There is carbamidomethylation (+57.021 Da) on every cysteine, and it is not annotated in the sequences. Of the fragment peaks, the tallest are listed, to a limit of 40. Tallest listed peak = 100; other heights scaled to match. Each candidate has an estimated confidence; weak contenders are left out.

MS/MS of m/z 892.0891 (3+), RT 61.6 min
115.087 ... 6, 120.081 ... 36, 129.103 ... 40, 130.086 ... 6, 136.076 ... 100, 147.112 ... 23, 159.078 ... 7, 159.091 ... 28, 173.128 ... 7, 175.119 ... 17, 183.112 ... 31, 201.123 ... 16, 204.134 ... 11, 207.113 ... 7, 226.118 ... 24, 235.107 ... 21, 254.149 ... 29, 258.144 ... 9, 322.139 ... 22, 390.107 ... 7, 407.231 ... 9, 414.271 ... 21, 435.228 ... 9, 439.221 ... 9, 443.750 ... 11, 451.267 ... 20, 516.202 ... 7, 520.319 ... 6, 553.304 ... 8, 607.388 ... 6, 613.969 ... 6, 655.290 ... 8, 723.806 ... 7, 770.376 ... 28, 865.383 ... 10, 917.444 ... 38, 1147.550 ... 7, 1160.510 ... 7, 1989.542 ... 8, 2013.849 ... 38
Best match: LSAYLLPQQSQHMDYMISEYEK
Posterior probability: 0.90
Elemental formula: C119H180N28O38S2
Calculated mass: 2673.2455 Da
Precursor mass error: -0.0 ppm
Share of listed intensity explained: 50%
Bonds covered: 6 of 21
Observed mass: 2673.245 Da
Peak assignments:
115.087 ... 6 unknown, 120.081 ... 36 unknown, 129.103 ... 40 y1-H2O+, 130.086 ... 6 y1-NH3+, 136.076 ... 100 immonium Y, 147.112 ... 23 y1+, 159.078 ... 7 unknown, 159.091 ... 28 unknown, 173.128 ... 7 a2+, 175.119 ... 17 unknown, 183.112 ... 31 b2-H2O+, 201.123 ... 16 b2+, 204.134 ... 11 unknown, 207.113 ... 7 unknown, 226.118 ... 24 unknown, 235.107 ... 21 unknown, 254.149 ... 29 b3-H2O+, 258.144 ... 9 y2-H2O+, 322.139 ... 22 internal SAY, 390.107 ... 7 unknown, 407.231 ... 9 a4+, 414.271 ... 21 unknown, 435.228 ... 9 b4+, 439.221 ... 9 y3+, 443.750 ... 11 unknown, 451.267 ... 20 unknown, 516.202 ... 7 unknown, 520.319 ... 6 unknown, 553.304 ... 8 unknown, 607.388 ... 6 unknown, 613.969 ... 6 unknown, 655.290 ... 8 y5+, 723.806 ... 7 unknown, 770.376 ... 28 unknown, 865.383 ... 10 unknown, 917.444 ... 38 unknown, 1147.550 ... 7 unknown, 1160.510 ... 7 unknown, 1989.542 ... 8 unknown, 2013.849 ... 38 y16+

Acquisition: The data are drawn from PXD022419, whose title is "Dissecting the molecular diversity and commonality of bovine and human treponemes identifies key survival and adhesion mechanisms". Sample conditions: material: cell pellet. Enzyme: trypsin. Instrument of acquisition: Q Exactive.